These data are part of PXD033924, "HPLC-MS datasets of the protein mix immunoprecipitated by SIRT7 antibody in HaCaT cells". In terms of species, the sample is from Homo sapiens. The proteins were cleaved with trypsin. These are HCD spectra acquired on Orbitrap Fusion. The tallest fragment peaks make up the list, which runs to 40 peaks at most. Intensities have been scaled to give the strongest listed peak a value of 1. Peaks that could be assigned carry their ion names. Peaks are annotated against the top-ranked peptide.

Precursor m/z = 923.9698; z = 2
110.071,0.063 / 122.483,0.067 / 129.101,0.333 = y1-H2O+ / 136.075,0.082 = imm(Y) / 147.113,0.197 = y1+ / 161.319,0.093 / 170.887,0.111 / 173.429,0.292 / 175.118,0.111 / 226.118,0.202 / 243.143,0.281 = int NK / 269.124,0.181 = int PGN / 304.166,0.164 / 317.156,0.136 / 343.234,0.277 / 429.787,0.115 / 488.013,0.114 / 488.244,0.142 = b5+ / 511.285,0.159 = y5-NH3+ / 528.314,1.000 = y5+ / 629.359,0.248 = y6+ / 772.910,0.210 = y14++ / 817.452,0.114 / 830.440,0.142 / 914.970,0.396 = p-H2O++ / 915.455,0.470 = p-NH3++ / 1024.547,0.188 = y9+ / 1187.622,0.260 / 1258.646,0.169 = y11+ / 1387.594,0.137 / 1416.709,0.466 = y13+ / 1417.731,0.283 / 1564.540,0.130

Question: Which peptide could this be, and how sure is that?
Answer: STNKGTAYTFFTPGNLK
P(correct): 99%

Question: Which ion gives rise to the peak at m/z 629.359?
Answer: The annotation at m/z 629.359 is y6+, which stands for the last 6 residues (TPGNLK), charge 1+.

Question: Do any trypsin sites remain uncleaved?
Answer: 1 in total, after K4.

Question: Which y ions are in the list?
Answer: y1, y5, y6, y9, y11, y13 and y14.